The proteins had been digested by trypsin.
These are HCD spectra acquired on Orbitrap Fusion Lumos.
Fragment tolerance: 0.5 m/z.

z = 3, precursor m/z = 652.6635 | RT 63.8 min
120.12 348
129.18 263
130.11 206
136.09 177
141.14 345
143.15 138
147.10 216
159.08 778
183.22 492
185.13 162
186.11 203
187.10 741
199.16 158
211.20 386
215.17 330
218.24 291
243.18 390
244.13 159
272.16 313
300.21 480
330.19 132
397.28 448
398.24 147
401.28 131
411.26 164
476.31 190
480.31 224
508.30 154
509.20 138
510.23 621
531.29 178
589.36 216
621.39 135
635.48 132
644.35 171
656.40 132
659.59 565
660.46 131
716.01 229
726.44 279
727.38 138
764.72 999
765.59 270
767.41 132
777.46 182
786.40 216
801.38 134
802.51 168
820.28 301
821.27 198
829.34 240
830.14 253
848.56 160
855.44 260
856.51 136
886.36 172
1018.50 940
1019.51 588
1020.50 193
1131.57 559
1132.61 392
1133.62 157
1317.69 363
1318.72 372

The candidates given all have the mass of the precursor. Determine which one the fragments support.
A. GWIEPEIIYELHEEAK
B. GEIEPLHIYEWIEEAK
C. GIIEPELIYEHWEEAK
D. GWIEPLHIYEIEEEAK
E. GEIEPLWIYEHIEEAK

Choice E (GEIEPLWIYEHIEEAK). b and y ions matched in the spectrum: 10 for A, 11 for B, 6 for C, 5 for D and 16 for E.

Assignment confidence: 99%
Assigned peaks:
y1 +K: 147.10
y2 +A: 218.24
y4 +EE: 476.31
y5 +I: 589.36
y6 +H: 726.44
y7 +E: 855.44
y8 +Y: 1018.50
y9 +I: 1131.57
y10 +W: 1317.69
y10 2+: 659.59
y11 2+ +L: 716.01
y12 2+ +P: 764.72
y13 2+ +E: 829.34
b2 +GE: 187.10
b3 +I: 300.21
b4 2+ +E: 215.17
y1-H2O: 129.18
y3-NH3: 330.19
b4-H2O: 411.26
b5-H2O: 508.30
b6-H2O: 621.39
a3: 272.16
a4: 401.28
y8 2+ or y12 3+: 510.23
imm. Y: 136.09
imm. W: 159.08
y6 M+1: 727.38
y7 M+1: 856.51
y8 M+1: 1019.51
y9 M+1: 1132.61
y10 M+1: 1318.72